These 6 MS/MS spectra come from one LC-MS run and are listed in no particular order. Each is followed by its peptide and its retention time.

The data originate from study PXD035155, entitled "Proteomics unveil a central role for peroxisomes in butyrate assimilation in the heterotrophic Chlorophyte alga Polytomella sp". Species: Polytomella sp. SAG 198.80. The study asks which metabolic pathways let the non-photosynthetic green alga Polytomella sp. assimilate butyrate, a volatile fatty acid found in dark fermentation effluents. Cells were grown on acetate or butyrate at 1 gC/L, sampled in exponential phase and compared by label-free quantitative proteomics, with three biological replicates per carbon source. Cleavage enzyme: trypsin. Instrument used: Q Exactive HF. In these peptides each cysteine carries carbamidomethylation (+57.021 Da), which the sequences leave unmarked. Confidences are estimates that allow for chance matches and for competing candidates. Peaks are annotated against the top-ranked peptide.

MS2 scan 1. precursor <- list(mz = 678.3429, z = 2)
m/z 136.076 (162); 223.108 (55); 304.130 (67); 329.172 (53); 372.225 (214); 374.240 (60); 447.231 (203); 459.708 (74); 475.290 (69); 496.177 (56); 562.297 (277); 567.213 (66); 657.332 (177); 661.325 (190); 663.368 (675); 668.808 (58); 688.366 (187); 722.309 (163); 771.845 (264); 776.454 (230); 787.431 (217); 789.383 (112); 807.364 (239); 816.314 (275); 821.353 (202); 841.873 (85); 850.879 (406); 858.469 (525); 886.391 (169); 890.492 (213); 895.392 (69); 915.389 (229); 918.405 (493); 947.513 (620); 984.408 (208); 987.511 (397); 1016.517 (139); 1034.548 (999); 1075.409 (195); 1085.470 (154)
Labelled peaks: 136.08 is immonium Y, 304.13 is b3-H2O, 374.24 is y4, 475.29 is y5, 663.37 is y7, 776.45 is y8, 890.49 is y9, 947.51 is y10, 1034.55 is y11
Rank 1: ASYSGNITSTAGVK 99%
Elution time: 13.1 minutes

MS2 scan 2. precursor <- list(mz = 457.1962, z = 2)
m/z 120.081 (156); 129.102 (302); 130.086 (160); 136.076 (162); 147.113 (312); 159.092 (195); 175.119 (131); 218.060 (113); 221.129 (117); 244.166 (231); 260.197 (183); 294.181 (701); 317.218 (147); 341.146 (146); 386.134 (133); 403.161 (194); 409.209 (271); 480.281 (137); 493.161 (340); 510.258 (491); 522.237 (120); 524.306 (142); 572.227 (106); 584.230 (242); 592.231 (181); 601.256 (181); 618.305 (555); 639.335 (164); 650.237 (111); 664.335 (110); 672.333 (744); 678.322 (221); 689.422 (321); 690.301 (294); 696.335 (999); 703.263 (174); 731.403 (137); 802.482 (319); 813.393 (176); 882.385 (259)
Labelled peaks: 120.08 is immonium F, 129.10 is y1-H2O, 130.09 is y1-NH3, 147.11 is y1, 159.09 is immonium W, 218.06 is b2, 294.18 is y2, 403.16 is internal-WTD, 409.21 is y3, 510.26 is y4, 678.32 is y5-H2O, 696.34 is y5
Rank 1: GCWTDFK 99%
Elution time: 21.0 minutes

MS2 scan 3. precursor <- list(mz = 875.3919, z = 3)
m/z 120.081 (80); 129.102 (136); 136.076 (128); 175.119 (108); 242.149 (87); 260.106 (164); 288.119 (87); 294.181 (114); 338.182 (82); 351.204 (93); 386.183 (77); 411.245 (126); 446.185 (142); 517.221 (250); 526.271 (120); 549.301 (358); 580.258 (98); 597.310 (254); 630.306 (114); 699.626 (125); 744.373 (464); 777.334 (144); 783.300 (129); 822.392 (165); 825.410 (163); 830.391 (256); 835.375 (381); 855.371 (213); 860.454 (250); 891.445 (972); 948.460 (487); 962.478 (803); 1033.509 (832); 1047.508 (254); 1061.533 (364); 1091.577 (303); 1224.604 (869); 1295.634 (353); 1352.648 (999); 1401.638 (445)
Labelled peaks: 120.08 is immonium F, 175.12 is y1, 260.11 is b2, 386.18 is internal-QWA, 411.25 is y3, 446.19 is b3, 517.22 is b4, 526.27 is y4, 597.31 is y5, 630.31 is b5, 744.37 is y6, 891.45 is y7, 962.48 is y8, 1033.51 is y9
Rank 1: MQWALADDEVGNNM(+15.99)AAFFADVHR 99%
Elution time: 45.3 minutes

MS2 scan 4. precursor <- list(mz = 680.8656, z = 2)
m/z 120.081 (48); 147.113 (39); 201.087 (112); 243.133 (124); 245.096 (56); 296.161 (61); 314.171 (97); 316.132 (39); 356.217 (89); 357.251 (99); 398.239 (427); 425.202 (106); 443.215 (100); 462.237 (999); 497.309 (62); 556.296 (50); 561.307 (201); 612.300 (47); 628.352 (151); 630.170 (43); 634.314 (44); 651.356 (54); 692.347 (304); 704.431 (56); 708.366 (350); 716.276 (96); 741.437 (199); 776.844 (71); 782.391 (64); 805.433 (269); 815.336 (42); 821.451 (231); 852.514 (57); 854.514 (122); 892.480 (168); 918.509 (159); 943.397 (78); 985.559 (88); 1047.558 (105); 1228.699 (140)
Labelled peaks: 147.11 is y1, 201.09 is b2, 243.13 is internal-LE, 245.10 is internal-PM(+15.99), 296.16 is b3-H2O, 314.17 is b3, 316.13 is internal-PM(+15.99)A, 356.22 is internal-LEL, 398.24 is y4-CH4SO, 425.20 is b4-H2O, 443.22 is b4, 462.24 is y4, 497.31 is y5-CH4SO, 556.30 is b5, 561.31 is y5, 628.35 is y6-CH4SO, 692.35 is y6, 741.44 is y7-CH4SO, 805.43 is y7, 854.51 is y8-CH4SO, 918.51 is y8, 1047.56 is y9
Rank 1: EALELLMVPM(+15.99)AK 99%
Elution time: 42.4 minutes

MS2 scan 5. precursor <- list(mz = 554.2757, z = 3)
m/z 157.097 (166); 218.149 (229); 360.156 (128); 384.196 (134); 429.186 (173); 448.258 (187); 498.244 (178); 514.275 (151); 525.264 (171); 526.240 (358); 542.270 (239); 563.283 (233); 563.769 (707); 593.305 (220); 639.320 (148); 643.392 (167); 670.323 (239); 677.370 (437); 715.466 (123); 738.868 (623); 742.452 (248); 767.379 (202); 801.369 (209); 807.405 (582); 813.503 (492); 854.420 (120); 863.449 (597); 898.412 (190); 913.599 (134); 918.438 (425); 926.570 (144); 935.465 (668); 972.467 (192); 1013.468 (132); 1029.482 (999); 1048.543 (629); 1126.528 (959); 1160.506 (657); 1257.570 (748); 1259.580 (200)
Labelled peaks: 157.10 is a2, 218.15 is y2, 360.16 is internal-MLD, 429.19 is internal-GYAH, 448.26 is y4, 525.26 is y14+++, 526.24 is internal-PGYAH, 563.28 is y5, 593.31 is y10++, 639.32 is internal-PGYAHL, 738.87 is y13++, 807.41 is y7, 854.42 is b8, 918.44 is y8-NH3, 935.47 is y8, 1048.54 is y9
Rank 1: SPGYAHLQMLDMVAK 99%
Elution time: 34.4 minutes

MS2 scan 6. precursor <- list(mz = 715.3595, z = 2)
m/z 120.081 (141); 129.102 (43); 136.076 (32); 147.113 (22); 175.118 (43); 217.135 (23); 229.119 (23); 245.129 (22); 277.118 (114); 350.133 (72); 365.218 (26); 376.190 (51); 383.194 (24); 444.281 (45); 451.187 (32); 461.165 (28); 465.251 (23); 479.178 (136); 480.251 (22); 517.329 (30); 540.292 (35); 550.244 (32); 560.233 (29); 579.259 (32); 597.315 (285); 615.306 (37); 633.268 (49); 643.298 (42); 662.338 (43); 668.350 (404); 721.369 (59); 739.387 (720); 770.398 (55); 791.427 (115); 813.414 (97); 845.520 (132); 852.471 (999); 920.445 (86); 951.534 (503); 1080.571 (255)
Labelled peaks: 120.08 is immonium F, 175.12 is y1, 229.12 is internal-EV, 277.12 is internal-FE, 350.13 is b3, 461.17 is b4-H2O, 479.18 is b4, 540.29 is y4, 560.23 is b5-H2O, 597.32 is y5, 668.35 is y6, 739.39 is y7, 852.47 is y8, 951.53 is y9
Rank 1: SDFEVLAAGFFAR 99%
Elution time: 57.0 minutes